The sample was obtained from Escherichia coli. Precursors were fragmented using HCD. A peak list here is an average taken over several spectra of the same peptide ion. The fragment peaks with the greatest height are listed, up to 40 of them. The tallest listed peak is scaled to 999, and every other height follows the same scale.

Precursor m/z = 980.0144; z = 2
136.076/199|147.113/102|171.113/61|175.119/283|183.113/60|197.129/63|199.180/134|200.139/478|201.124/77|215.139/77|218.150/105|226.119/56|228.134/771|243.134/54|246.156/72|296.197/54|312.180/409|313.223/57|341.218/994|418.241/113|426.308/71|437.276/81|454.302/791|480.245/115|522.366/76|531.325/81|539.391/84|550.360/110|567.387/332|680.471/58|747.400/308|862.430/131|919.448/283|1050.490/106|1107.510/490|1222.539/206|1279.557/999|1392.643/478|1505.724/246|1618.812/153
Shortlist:
1. NIILLIGDGMGDSEITAAR: 99%
PTMs: none | Molecular formula: C83H143N23O29S | Monoisotopic mass: 1958.0143 Da | Share of listed intensity explained: 85% | Backbone bonds with an ion: 15 of 18 | Protein: Alkaline phosphatase (phoA, P00634) | Order not fixed by the main ion series: N1-I2, S13-E14, T16-A17
Explained peaks: y1 175.119; y2 246.156; y4 418.241; y5 531.325; y7 747.400; y8 862.430; y9 919.448; y10 1050.490; y11 1107.510; y12 1222.539; y13 1279.557; y14 1392.643; y15 1505.724; y16 1618.812; b2 228.134; b3 341.218; b4 454.302; b5 567.387; b6 680.471; b4-NH3 437.276; b5-NH3 550.360; a2 200.139; a3 313.223; a4 426.308; a5 539.391; int IG 171.113; int IT-H2O 197.129; int IT 215.139; int EI 243.134